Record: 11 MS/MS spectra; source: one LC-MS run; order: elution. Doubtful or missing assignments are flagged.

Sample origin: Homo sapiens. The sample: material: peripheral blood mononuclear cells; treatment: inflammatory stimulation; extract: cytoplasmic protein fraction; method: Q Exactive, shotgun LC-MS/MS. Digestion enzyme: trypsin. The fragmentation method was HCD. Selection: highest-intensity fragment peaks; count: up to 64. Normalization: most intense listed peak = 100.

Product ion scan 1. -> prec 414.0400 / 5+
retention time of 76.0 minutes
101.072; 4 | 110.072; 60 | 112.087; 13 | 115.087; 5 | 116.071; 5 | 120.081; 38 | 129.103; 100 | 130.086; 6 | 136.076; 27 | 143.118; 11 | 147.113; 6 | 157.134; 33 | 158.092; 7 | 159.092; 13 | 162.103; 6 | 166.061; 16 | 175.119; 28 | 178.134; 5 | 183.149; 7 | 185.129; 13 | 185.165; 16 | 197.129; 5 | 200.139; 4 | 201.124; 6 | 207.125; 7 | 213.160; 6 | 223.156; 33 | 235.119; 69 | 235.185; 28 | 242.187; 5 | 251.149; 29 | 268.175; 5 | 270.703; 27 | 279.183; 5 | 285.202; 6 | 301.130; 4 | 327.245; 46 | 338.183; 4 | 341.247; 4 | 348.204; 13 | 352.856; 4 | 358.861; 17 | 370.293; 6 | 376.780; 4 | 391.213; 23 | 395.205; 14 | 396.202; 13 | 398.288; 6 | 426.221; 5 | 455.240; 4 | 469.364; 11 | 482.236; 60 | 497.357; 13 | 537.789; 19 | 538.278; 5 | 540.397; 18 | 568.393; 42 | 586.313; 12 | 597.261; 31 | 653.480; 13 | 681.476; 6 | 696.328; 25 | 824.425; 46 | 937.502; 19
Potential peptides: {"RKLVAIVDPHIKVDSGYR": "90%"}
Chemical formula: C93H156N28O25 | Theoretical neutral mass: 2065.1796 Da | Backbone bonds with an ion: 15 of 17
Peaks accounted for:
mz,ion
175.119,y1
338.183,y2
395.205,y3
482.236,y4
597.261,y5
696.328,y6
824.425,y7
937.502,y8
537.789,y9²⁺
358.861,y9³⁺
586.313,y10²⁺
391.213,y10³⁺
285.202,b2
398.288,b3
497.357,b4
568.393,b5
681.476,b6
341.247,b6²⁺
158.092,y1-NH3
268.175,b2-NH3
370.293,a3
469.364,a4
540.397,a5
653.480,a6
157.134,int. AI-CO
185.129,int. AI
185.165,int. LV-CO
207.125,int. PH-CO
213.160,int. LV
223.156,int. HI-CO
235.119,int. PH
242.187,int. KL
251.149,int. HI
348.204,int. PHI
110.072,imm H
112.087,imm R-NH3
136.076,imm Y

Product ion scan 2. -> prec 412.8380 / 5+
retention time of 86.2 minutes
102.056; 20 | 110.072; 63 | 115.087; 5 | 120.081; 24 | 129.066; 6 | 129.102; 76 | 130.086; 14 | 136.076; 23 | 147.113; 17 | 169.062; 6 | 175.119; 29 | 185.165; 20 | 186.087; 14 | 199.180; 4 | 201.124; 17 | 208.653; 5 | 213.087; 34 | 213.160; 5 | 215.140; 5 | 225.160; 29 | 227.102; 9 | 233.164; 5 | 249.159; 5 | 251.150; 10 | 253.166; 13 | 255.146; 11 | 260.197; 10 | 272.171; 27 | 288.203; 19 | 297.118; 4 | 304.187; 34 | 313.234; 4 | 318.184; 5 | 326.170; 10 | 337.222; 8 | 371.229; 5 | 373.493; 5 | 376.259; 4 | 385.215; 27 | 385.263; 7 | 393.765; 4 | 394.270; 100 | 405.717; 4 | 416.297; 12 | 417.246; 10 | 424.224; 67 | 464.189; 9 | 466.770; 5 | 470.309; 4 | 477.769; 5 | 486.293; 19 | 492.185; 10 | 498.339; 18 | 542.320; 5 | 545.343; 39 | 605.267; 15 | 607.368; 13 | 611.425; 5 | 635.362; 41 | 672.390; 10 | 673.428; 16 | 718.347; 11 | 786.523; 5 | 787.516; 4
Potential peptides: {"LRDLHPDLEGQLKELRK": "99%"}
Chemical formula: C90H154N28O27 | Theoretical neutral mass: 2059.1538 Da | Backbone bonds with an ion: 8 of 16
Peaks accounted for:
mz,ion
147.113,y1
416.297,y3
208.653,y3²⁺
545.343,y4
673.428,y5
337.222,y5²⁺
786.523,y6
393.765,y6²⁺
607.368,y10²⁺
385.215,b3
635.362,b5
318.184,b5²⁺
424.224,b7²⁺
129.102,y1-H2O
130.086,y1-NH3
542.320,y9-NH3²⁺
253.166,b2-NH3
326.170,int. PDL
371.229,int. LKE
102.056,imm E
110.072,imm H

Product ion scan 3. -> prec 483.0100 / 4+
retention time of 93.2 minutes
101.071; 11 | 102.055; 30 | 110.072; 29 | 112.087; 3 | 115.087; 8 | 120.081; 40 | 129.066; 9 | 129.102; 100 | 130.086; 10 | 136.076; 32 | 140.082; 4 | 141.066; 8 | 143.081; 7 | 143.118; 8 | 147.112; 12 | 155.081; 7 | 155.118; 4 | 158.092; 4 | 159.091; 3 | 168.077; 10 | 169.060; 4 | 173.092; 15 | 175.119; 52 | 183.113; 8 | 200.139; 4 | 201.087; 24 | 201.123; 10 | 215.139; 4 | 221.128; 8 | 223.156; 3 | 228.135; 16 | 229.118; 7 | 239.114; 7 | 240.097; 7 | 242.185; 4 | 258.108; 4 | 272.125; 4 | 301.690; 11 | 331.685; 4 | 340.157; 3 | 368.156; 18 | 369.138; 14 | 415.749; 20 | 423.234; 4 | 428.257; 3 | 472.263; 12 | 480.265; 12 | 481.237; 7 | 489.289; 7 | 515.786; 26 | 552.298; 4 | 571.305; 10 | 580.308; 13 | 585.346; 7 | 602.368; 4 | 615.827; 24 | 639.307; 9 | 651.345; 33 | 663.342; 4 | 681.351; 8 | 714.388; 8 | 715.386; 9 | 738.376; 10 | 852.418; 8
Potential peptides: {"QGAELKAAEAEVELSARR as its M+1 isotope": "90%"}
Chemical formula: C80H138N26O29 | Theoretical neutral mass: 1927.0123 Da | Backbone bonds with an ion: 10 of 17
Peaks accounted for:
mz,ion
175.119,y1
489.289,y4
602.368,y5
301.690,y5²⁺
415.749,y7²⁺
480.265,y8²⁺
515.786,y9²⁺
580.308,y10²⁺
615.827,y11²⁺
651.345,y12²⁺
715.386,y13²⁺
472.263,y4-NH3
585.346,y5-NH3
714.388,y6-NH3
571.305,y10-H2O²⁺
168.077,b2-H2O
169.060,b2-NH3
239.114,b3-H2O
240.097,b3-NH3
368.156,b4-H2O
369.138,b4-NH3
481.237,b5-H2O
681.351,b7-NH3
101.071,a1
158.092,a2
115.087,int. AA-CO
129.066,int. GA
143.081,int. AA
173.092,int. AE-CO
183.113,int. LS-H2O
200.139,int. KA
201.087,int. AE
201.123,int. LS
229.118,int. EV
242.185,int. LK
258.108,int. GAE
272.125,int. AAE
102.055,imm E
112.087,imm R-NH3

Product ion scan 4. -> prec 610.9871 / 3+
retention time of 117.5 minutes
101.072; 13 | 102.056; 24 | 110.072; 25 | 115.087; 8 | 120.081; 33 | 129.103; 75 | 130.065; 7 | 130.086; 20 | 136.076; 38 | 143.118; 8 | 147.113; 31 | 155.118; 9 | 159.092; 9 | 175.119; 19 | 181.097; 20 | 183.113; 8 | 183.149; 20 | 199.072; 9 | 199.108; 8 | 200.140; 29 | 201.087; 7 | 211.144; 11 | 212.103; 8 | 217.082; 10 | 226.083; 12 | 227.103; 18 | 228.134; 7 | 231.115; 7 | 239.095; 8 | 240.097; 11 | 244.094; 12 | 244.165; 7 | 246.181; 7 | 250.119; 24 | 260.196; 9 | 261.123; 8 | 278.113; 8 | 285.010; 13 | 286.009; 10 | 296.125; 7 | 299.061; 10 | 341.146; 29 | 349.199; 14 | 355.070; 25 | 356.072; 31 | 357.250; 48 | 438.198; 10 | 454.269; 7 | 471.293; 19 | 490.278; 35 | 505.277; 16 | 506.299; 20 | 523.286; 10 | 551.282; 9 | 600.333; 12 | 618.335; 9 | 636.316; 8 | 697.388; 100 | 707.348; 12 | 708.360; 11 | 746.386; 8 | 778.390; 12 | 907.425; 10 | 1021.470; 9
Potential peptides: {"NYKVMAAENIPENPLK": "99%"}
Chemical formula: C81H131N21O25S | Theoretical neutral mass: 1829.9346 Da | Backbone bonds with an ion: 13 of 15
Peaks accounted for:
mz,ion
147.113,y1
260.196,y2
357.250,y3
471.293,y4
600.333,y5
697.388,y6
349.199,y6²⁺
278.113,b2
505.277,b4
636.316,b5
707.348,b6
778.390,b7
907.425,b8
1021.470,b9
129.103,y1-H2O
130.086,y1-NH3
454.269,y4-NH3
250.119,a2
341.146,int. PEN
438.198,int. PENP
551.282,int. PENPL
102.056,imm E
136.076,imm Y

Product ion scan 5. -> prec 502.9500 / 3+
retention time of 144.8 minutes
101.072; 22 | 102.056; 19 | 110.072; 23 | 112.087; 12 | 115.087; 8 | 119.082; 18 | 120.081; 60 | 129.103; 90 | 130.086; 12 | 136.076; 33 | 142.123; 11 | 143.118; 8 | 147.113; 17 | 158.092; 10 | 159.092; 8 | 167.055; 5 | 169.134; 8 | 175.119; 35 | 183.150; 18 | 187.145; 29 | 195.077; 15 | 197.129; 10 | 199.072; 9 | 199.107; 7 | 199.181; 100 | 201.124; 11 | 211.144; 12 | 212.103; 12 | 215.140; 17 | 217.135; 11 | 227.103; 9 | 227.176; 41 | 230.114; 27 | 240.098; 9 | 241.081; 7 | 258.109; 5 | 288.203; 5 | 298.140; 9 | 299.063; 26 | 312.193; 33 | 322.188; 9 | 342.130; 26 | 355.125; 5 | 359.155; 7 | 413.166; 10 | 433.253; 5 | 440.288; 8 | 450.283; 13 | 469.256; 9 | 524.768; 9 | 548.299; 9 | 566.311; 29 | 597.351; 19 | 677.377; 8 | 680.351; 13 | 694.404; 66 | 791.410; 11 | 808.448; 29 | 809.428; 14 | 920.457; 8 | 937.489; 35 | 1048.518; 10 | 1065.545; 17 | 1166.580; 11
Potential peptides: {"ILLTQENPFFRK as its M+1 isotope": "80%", "ILLTQ[Deamidated]ENPFFRK": "10%"}
A deamidated peptide is hard to tell from a heavier isotope of the unmodified one.
Peaks accounted for (best match):
mz,ion
147.113,y1
450.283,y3
597.351,y4
694.404,y5
808.448,y6
937.489,y7
1065.545,y8
227.176,b2
129.103,y1-H2O
130.086,y1-NH3
433.253,y3-NH3
217.135,y3-NH3²⁺
677.377,y5-NH3
920.457,y7-NH3
1048.518,y8-NH3
524.768,y8-NH3²⁺
199.181,a2
187.145,int. LT-CO
197.129,int. LT-H2O
212.103,int. NP
215.140,int. LT
230.114,int. TQ
240.098,int. QE-H2O
258.109,int. QE
359.155,int. TQE
548.299,int. PFFR
101.072,imm Q
102.056,imm E
112.087,imm R-NH3
120.081,imm F

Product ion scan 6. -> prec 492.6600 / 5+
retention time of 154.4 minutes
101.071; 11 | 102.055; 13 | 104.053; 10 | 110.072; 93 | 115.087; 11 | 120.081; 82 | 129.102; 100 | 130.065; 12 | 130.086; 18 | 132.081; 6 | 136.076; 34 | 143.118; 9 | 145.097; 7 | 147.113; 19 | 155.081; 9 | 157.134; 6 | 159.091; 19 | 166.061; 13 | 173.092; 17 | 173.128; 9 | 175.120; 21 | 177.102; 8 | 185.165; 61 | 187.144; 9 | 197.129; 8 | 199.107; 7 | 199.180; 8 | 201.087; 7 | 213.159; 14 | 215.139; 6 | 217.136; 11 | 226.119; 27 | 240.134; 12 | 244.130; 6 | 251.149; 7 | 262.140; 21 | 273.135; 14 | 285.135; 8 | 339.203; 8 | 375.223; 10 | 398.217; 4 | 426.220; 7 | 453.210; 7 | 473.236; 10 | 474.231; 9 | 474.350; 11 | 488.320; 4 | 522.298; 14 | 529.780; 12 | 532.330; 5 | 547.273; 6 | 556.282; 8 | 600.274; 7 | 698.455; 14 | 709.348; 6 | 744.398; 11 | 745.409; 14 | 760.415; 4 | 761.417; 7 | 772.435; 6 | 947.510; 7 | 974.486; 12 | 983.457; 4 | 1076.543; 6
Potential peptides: {"VIAEKYPQLTGFHSDLHFLDK as its M+1 isotope": "80%", "VIAEKYPQ[Deamidated]LTGFHSDLHFLDK": "10%"}
A deamidated peptide is hard to tell from a heavier isotope of the unmodified one.
Peaks accounted for (best match):
mz,ion
147.113,y1
262.140,y2
375.223,y3
772.435,y6
974.486,y8
556.282,y9²⁺
213.159,b2
129.102,y1-H2O
130.086,y1-NH3
244.130,y2-H2O
547.273,y9-H2O²⁺
185.165,a2
173.092,int. AE-CO
187.144,int. LT-CO
197.129,int. LT-H2O
201.087,int. AE
215.139,int. LT
226.119,int. PQ
251.149,int. LH
285.135,int. FH
339.203,int. PQL
398.217,int. LHF
453.210,int. HSDL
101.071,imm Q
102.055,imm E
110.072,imm H
120.081,imm F
136.076,imm Y

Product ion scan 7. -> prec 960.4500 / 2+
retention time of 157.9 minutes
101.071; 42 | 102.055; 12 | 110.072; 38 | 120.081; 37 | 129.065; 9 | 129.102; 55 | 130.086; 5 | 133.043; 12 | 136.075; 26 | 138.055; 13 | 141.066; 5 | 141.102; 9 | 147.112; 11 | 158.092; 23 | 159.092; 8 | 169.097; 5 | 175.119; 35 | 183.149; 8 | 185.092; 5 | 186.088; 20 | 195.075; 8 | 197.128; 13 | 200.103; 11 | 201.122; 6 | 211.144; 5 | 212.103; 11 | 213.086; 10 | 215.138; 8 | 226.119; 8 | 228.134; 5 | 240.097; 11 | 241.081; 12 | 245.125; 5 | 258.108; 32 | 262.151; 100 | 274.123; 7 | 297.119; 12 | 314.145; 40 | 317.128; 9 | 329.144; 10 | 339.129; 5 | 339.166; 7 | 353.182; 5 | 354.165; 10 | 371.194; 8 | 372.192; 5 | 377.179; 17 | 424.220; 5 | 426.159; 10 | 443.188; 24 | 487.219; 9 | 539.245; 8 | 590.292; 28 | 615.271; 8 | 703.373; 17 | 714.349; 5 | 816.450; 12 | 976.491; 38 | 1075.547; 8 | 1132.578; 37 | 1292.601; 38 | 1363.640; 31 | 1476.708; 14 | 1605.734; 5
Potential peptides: {"NAQELAC[Carbamidomethyl]GVC[Carbamidomethyl]LLNVDSR as its M+1 isotope": "90%"}
Chemical formula: C77H131N25O28S2 | Theoretical neutral mass: 1917.9037 Da | Backbone bonds with an ion: 14 of 16
Peaks accounted for:
mz,ion
175.119,y1
262.151,y2
377.179,y3
590.292,y5
703.373,y6
816.450,y7
976.491,y8
1075.547,y9
1132.578,y10
1292.601,y11
1363.640,y12
1476.708,y13
186.088,b2
314.145,b3
443.188,b4
245.125,y2-NH3
297.119,b3-NH3
426.159,b4-NH3
539.245,b5-NH3
158.092,a2
200.103,int. AQ
228.134,int. LN
240.097,int. QE-H2O
258.108,int. QE
274.123,int. C[Carbamidomethyl]L
317.128,int. C[Carbamidomethyl]GV
329.144,int. AQE
353.182,int. QEL-H2O
371.194,int. QEL
101.071,imm Q
102.055,imm E
133.043,imm C(cam)

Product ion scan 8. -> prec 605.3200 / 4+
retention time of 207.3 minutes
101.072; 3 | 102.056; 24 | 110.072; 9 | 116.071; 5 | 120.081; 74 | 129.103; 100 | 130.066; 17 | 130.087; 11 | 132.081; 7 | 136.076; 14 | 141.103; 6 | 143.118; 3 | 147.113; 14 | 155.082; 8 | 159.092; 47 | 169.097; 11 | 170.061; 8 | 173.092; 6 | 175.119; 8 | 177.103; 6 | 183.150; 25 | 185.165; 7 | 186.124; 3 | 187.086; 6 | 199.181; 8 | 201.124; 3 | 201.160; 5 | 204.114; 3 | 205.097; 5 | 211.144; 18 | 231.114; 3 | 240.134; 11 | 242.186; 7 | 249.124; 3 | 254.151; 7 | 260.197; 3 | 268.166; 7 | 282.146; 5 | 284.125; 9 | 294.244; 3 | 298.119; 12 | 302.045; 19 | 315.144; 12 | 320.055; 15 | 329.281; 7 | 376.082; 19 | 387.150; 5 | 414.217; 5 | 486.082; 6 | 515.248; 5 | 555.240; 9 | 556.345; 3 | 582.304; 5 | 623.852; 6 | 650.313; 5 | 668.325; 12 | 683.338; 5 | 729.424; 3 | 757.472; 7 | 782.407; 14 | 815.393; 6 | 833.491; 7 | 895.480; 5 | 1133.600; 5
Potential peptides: {"EAVEKEFEPLLNWMKDKALK": "90%"}
Chemical formula: C111H176N26O32S | Theoretical neutral mass: 2417.2665 Da | Backbone bonds with an ion: 5 of 19
Peaks accounted for:
mz,ion
147.113,y1
260.197,y2
833.491,y7
1133.600,y9
623.852,y10²⁺
129.103,y1-H2O
130.087,y1-NH3
242.186,y2-H2O
556.345,y5-H2O
282.146,b3-H2O
668.325,b6-H2O
815.393,b7-H2O
102.056,a1
173.092,a2
120.081,imm F
159.092,imm W

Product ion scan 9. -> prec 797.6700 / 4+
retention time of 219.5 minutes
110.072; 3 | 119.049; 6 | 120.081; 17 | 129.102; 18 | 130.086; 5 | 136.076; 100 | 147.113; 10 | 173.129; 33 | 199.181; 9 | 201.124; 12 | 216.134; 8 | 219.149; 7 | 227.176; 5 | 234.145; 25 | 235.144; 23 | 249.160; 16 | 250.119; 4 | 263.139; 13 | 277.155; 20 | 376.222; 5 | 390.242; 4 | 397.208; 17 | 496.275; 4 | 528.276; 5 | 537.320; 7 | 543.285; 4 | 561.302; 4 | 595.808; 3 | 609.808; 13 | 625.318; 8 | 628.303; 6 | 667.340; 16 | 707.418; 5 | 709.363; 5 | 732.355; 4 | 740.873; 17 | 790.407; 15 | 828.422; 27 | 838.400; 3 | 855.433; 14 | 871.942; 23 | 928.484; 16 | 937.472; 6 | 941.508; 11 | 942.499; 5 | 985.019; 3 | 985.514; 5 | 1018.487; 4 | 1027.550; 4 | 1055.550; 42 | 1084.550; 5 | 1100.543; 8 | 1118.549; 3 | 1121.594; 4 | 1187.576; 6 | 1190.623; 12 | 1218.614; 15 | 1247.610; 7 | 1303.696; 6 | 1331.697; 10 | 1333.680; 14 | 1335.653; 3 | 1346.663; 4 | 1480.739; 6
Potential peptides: {"SLADRLGDLNYLIYVFPDRPKDEVYSK as its M+1 isotope": "90%"}
Chemical formula: C146H224N36O44 | Theoretical neutral mass: 3185.6397 Da | Backbone bonds with an ion: 17 of 26
Peaks accounted for:
mz,ion
147.113,y1
234.145,y2
397.208,y3
496.275,y4
625.318,y5
1121.594,y9
561.302,y9²⁺
1333.680,y11
667.340,y11²⁺
1480.739,y12
740.873,y12²⁺
790.407,y13²⁺
871.942,y14²⁺
928.484,y15²⁺
985.019,y16²⁺
201.124,b2
543.285,b5
828.422,b8
941.508,b9
1055.550,b10
528.276,b10²⁺
1218.614,b11
609.808,b11²⁺
1331.697,b12
129.102,y1-H2O
130.086,y1-NH3
216.134,y2-H2O
732.355,y12-NH3²⁺
263.139,b5-H2O²⁺
173.129,a2
1027.550,a10
1190.623,a11
1303.696,a12
199.181,int. LI-CO
227.176,int. LI
249.160,int. YL-CO
277.155,int. YL
376.222,int. IYV
709.363,int. PDRPKD
120.081,imm F
136.076,imm Y
985.514,y16²⁺ isotope

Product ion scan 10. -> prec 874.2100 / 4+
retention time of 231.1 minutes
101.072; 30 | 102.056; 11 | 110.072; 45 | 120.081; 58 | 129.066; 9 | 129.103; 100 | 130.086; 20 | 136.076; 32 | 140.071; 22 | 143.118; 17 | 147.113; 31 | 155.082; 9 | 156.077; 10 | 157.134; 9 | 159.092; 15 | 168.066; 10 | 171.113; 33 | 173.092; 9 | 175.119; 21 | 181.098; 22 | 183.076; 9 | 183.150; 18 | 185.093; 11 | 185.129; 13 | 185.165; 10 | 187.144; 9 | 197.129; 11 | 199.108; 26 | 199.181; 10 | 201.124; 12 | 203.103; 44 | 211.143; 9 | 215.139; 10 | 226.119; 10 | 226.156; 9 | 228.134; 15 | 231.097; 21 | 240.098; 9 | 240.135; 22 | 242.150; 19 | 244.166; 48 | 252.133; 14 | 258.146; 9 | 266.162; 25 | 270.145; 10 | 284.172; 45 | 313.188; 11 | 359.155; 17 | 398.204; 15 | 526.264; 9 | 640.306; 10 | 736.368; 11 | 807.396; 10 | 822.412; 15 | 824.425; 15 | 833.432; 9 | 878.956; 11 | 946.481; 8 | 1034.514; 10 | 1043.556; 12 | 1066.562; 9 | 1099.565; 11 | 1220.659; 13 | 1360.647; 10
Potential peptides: {"TEPTAQQNLALQLAEKLGSLVENNERVFDHK as its M+1 isotope": "60%", "something unlisted": "40%"}
Peaks accounted for:
mz,ion
147.113,y1
284.172,y2
822.412,y14²⁺
878.956,y15²⁺
231.097,b2
129.103,y1-H2O
130.086,y1-NH3
266.162,y2-H2O
203.103,a2
240.135,int. LGS-H2O
252.133,int. PTA-H2O
258.146,int. LGS
270.145,int. PTA
313.188,int. ALQ
398.204,int. PTAQ
526.264,int. PTAQQ
640.306,int. PTAQQN
101.072,imm Q
102.056,imm E
110.072,imm H
120.081,imm F

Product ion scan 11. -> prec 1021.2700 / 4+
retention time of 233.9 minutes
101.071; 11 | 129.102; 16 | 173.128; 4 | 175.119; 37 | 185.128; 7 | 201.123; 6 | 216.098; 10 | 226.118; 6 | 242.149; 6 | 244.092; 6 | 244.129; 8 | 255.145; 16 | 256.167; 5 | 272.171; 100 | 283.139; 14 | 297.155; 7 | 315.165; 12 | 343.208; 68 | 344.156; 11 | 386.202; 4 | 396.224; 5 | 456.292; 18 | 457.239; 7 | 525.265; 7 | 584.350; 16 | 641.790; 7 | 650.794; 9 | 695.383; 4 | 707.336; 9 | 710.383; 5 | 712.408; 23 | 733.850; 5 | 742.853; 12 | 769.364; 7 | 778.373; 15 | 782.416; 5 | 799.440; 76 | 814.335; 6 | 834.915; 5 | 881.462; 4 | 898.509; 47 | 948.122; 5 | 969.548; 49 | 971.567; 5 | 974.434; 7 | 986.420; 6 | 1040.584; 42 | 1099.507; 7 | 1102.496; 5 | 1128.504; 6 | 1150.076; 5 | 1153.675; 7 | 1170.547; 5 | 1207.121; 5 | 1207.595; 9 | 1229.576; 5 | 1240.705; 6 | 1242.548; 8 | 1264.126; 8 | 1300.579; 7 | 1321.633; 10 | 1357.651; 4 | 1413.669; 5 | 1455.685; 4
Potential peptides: {"DKAPGQLEC[Carbamidomethyl]ETAIAALNSC[Carbamidomethyl]LRDLDQASLAAVSQQLAPR as its M+1 isotope": "90%"}
Chemical formula: C170H286N52O60S2 | Theoretical neutral mass: 4080.0368 Da | Backbone bonds with an ion: 23 of 37
Peaks accounted for:
mz,ion
175.119,y1
272.171,y2
343.208,y3
456.292,y4
584.350,y5
712.408,y6
799.440,y7
898.509,y8
969.548,y9
1040.584,y10
1153.675,y11
1240.705,y12
1207.121,y22²⁺
244.129,b2
315.165,b3
710.383,b7
1128.504,b10
1300.579,b12
650.794,b12²⁺
1413.669,b13
707.336,b13²⁺
742.853,b14²⁺
778.373,b15²⁺
834.915,b16²⁺
1264.126,b23²⁺
1321.633,b24²⁺
255.145,y2-NH3
695.383,y6-NH3
782.416,y7-NH3
226.118,b2-H2O
297.155,b3-H2O
641.790,b12-H2O²⁺
733.850,b14-H2O²⁺
769.364,b15-H2O²⁺
1455.685,b27-H2O²⁺
173.128,int. SL-CO
185.128,int. AI
201.123,int. SL
216.098,int. SQ
242.149,int. QL
244.092,int. DQ
256.167,int. AIA
283.139,int. PGQ
344.156,int. SQQ
386.202,int. ALNS
396.224,int. PGQL
457.239,int. SQQL
525.265,int. PGQLE
101.071,imm Q